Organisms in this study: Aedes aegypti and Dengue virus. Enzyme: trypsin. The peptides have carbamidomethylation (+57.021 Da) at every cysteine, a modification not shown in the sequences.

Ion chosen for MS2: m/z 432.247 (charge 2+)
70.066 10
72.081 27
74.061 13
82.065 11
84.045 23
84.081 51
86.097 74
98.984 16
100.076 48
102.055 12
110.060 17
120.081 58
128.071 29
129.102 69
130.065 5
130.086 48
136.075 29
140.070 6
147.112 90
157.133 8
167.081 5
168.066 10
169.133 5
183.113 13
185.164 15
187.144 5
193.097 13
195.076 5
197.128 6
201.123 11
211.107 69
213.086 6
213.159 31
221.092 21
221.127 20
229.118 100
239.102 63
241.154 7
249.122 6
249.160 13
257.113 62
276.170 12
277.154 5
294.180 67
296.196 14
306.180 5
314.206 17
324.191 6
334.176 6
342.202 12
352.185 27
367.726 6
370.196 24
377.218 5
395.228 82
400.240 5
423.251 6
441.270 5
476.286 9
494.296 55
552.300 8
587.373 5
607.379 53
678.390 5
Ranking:
1. (+26)-ETLVTFK (90%)
Intensity explained: 77%
Cleavages seen: 5 of 6
Precursor neutral mass: 862.479 Da
Fragment ions: immonium V = 72.081 | immonium T = 74.061 | immonium E-H2O = 84.045 | immonium K-NH3 = 84.081 | immonium L/I = 86.097 | immonium E = 102.055 | immonium F = 120.081 | a1 = 128.071 | y1-H2O = 129.102 | y1-NH3 = 130.086 | y1 = 147.112 | internal-VT-H2O = 183.113 | internal-LV-CO = 185.164 | internal-VT = 201.123 | internal-LV = 213.159 | internal-TF-CO = 221.127 | a2 = 229.118 | b2-H2O = 239.102 | internal-TF = 249.122 | b2 = 257.113 | y2-H2O = 276.170 | y2-NH3 = 277.154 | y2 = 294.180 | internal-TLV-H2O = 296.196 | internal-TLV = 314.206 | a3 = 342.202 | b3-H2O = 352.185 | b3 = 370.196 | y3-H2O = 377.218 | y3 = 395.228 | y4-H2O = 476.286 | y4 = 494.296 | b5-H2O = 552.300 | y5 = 607.379